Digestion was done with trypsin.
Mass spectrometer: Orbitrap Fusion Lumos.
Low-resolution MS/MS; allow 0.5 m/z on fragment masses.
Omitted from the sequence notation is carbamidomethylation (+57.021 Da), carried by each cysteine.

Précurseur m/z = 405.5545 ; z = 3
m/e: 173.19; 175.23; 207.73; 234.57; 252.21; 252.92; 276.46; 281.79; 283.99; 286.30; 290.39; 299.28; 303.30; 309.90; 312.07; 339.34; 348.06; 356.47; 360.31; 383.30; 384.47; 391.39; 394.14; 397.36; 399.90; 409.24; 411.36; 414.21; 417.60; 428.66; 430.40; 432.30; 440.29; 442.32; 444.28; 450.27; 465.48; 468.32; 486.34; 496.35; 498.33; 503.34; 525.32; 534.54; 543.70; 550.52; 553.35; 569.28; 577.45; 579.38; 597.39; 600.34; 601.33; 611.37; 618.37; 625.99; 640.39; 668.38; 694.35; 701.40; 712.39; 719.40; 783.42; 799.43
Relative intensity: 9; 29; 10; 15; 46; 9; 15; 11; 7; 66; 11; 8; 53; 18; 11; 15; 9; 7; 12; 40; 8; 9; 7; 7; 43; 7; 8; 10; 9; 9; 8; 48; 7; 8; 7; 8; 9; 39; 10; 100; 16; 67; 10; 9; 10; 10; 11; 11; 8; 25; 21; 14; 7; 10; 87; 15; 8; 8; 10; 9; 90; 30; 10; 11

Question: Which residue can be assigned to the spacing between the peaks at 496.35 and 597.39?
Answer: Difference 101.04, in line with threonine (T) (residue mass 101.05).

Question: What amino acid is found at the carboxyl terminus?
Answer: Arginine (R)

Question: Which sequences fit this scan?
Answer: {"[Acetyl]-SRPLTDAEKR": "99%"}

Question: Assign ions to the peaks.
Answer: 175.23 -> y1+, 252.21 -> y4++, 290.39 -> b5-H2O++, 299.28 -> b5++, 303.30 -> y2+, 309.90 -> y5++, 360.31 -> y6++, 383.30 -> b3+, 384.47 -> b3+ M+1, 399.90 -> precursor-H2O+++, 432.30 -> y3+, 465.48 -> y8++, 486.34 -> y4-NH3+, 496.35 -> b4+, 503.34 -> y4+, 543.70 -> y9++, 579.38 -> b5-H2O+, 597.39 -> b5+, 618.37 -> y5+, 712.39 -> b6+, 719.40 -> y6+, 783.42 -> b7+

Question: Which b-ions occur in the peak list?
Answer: b3, b4, b5, b6 and b7.

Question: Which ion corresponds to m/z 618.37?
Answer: Peak at m/z 618.37, assigned y5+: the last 5 residues (DAEKR), charge 1+.

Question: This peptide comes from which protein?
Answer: Alpha-1,4 glucan phosphorylase (PYGM, A0A6J0UG01), residues 2 to 11.